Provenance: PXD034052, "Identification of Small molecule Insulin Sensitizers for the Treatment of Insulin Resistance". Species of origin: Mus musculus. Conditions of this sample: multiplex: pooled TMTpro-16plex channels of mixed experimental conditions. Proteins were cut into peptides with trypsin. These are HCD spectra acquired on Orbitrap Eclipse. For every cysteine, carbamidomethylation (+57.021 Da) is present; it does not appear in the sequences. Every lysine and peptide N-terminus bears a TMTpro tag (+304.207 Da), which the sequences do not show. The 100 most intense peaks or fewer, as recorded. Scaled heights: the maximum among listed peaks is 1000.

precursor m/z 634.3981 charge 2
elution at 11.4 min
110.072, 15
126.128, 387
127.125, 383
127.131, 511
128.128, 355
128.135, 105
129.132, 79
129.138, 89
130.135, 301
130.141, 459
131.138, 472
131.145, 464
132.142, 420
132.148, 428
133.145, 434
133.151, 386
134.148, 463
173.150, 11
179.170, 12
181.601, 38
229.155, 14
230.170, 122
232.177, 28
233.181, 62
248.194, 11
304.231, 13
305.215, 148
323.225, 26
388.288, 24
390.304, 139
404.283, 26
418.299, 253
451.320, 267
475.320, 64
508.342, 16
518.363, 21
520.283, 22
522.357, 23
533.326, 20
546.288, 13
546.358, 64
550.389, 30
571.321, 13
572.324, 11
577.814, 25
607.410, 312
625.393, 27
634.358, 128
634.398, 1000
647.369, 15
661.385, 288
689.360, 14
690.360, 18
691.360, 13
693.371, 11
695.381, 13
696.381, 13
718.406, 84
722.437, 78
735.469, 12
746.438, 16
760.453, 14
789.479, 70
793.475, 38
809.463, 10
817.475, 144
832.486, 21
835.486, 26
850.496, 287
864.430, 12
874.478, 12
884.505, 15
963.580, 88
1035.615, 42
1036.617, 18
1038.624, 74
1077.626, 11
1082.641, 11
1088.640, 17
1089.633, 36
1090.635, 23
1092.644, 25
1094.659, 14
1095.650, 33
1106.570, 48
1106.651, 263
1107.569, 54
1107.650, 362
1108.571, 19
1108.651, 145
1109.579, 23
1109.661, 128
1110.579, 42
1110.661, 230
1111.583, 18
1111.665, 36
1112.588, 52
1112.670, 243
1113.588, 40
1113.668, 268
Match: IGADGVK (99%)
Modified residues: only the fixed ones
Chemical formula: C44[13C]14H100N10[15N]4O16
Theoretical neutral mass: 1266.7793 Da
Precursor error: +1.9 ppm
Share of listed intensity explained: 74%
Taxon: Mus musculus
Cleavage: one end was not made by the enzyme
Order not fixed by the main ion series: none
Ion assignments: [(451.320, "y1 +K"), (550.389, "y2 +V"), (607.410, "y3 +G"), (722.437, "y4 +D"), (793.475, "y5 +A"), (850.496, "y6 +G"), (418.299, "b1 +I"), (475.320, "b2 +G"), (546.358, "b3 +A"), (661.385, "b4 +D"), (718.406, "b5 +G"), (817.475, "b6 +V"), (832.486, "y6-H2O"), (390.304, "a1"), (518.363, "a3"), (789.479, "a6"), (625.393, "parent-H2O++"), (634.398, "parent++"), (305.215, "cleaved tag"), (126.128, "reporter ion"), (127.125, "reporter ion"), (127.131, "reporter ion"), (128.128, "reporter ion"), (128.135, "reporter ion"), (129.132, "reporter ion"), (129.138, "reporter ion"), (130.135, "reporter ion"), (130.141, "reporter ion"), (131.138, "reporter ion"), (131.145, "reporter ion"), (132.142, "reporter ion"), (132.148, "reporter ion"), (133.145, "reporter ion"), (133.151, "reporter ion"), (134.148, "reporter ion")]